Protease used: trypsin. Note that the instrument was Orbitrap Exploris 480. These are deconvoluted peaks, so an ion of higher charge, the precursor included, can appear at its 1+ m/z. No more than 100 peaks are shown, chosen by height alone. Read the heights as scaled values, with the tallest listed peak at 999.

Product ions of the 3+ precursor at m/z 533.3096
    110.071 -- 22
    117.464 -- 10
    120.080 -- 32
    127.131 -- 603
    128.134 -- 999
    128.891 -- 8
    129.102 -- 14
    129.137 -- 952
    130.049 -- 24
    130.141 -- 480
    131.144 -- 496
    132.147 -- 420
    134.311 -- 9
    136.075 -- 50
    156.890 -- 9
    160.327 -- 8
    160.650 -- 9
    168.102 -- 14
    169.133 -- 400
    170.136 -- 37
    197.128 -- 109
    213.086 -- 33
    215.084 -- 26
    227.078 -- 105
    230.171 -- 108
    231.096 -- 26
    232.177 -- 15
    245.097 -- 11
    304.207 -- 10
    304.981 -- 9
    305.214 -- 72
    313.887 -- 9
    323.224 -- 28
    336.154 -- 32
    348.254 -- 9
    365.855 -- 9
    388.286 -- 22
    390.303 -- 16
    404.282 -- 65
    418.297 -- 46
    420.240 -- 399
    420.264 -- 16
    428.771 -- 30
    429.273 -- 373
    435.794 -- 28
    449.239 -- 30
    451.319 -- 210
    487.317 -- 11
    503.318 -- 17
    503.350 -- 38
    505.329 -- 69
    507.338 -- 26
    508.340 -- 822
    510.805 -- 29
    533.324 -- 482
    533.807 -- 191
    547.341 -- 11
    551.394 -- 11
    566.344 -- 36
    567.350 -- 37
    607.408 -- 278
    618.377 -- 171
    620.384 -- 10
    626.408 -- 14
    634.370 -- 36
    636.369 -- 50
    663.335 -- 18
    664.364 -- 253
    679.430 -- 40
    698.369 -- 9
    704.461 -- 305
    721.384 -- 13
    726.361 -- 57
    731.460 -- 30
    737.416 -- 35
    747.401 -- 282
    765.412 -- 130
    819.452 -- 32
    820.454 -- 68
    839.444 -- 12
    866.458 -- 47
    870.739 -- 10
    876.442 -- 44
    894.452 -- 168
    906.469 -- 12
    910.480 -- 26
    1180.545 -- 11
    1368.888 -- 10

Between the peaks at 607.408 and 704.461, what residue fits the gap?
Measured gap 97.053 versus residue mass 97.053: a match to proline (P).

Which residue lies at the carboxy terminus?
K (lysine).

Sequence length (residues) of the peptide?
Peptide length = 9 residues.

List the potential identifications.
1) (tmtpro)-DLMTEPVGK(tmtpro): 99%

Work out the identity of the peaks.
451.32 y1 | 508.34 y2 | 607.41 y3 | 304.21 y3^2 | 704.46 y4 | 420.24 b1 | 664.36 b3 | 765.41 b4 | 894.45 b5 | 747.40 b4-H2O | 876.44 b5-H2O | 505.33 a2 | 636.37 a3 | 737.42 a4 | 866.46 a5 | 169.13 internal-PV-CO | 197.13 internal-PV | 213.09 internal-TE-H2O | 231.10 internal-TE | 305.21 cleaved tag | 127.13 reporter | 128.13 reporter | 129.14 reporter | 130.14 reporter | 131.14 reporter | 132.15 reporter | 170.14 internal-PV-CO 13C

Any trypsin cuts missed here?
Count: 0.

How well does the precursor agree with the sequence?
The error is +1.7 ppm, given a calculated m/z of 533.3087.

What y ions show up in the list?
y1, y2, y3 and y4.